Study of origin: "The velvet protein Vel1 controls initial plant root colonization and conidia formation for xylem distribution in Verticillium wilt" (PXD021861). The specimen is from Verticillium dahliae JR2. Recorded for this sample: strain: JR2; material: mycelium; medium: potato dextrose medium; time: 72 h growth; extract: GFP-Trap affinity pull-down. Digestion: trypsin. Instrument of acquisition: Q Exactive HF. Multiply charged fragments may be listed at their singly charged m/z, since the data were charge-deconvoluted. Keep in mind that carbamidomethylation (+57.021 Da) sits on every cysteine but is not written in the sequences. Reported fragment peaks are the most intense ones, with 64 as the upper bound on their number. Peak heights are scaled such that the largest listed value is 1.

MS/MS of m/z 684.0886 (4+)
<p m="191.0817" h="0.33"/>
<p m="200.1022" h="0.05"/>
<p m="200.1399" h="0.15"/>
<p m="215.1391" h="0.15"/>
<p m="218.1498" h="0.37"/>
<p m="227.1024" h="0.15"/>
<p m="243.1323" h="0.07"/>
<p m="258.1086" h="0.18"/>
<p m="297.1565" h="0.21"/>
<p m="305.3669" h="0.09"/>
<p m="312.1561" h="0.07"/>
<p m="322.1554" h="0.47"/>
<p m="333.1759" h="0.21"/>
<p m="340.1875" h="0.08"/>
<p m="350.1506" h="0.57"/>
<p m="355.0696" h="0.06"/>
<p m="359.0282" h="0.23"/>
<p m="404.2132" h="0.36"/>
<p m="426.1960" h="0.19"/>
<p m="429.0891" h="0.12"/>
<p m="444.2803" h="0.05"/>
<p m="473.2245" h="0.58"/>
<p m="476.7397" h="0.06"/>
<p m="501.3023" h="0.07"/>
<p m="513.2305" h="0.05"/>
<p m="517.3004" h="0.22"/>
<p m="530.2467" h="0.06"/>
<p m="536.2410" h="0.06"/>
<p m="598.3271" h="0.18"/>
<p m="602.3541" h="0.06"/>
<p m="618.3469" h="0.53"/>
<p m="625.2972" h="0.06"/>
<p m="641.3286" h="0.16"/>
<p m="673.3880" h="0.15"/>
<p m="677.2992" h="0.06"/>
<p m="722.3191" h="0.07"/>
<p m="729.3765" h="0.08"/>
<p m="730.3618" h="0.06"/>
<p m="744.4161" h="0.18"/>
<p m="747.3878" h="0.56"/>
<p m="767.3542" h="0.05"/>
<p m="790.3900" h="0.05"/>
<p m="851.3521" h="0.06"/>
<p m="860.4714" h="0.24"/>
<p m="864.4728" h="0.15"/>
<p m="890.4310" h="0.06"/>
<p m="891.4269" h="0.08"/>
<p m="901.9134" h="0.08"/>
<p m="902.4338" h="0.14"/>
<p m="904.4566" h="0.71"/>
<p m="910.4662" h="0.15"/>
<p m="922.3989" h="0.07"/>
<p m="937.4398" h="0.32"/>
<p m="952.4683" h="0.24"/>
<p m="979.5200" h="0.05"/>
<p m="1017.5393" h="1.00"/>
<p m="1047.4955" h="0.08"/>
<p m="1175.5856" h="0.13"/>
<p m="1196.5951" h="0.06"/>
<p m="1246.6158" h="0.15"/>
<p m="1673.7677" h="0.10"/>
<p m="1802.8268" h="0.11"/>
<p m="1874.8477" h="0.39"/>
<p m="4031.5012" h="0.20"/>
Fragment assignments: 200.1399 = y2-H2O+ | 218.1498 = y2+ | 258.1086 = int ADA | 297.1565 = b3+ | 312.1561 = b6-H2O++ | 333.1759 = y3+ | 404.2132 = y4+ | 426.1960 = b4+ | 476.7397 = b9++ | 513.2305 = b5+ | 517.3004 = y5+ | 618.3469 = y6+ | 625.2972 = b18+++ | 641.3286 = b6+ | 729.3765 = y7-H2O+ | 730.3618 = y7-NH3+ | 747.3878 = y7+ | 860.4714 = y8+ | 891.4269 = y17++ | 901.9134 = b17++ | 937.4398 = b18++ | 952.4683 = b9+ | 1175.5856 = y11+ | 1246.6158 = y12+ | 1673.7677 = b16+ | 1802.8268 = b17+
First choice: PAQESKPVDPATHEADEALETIADAK, 99%
Modifications: none
Explained intensity: 41%
Bonds covered: 16 of 25
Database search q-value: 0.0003
Precursor neutral mass: 2732.325 Da
Residues whose order the peaks leave open: P1-Q3, P7-D9, P10-E14, A25-K26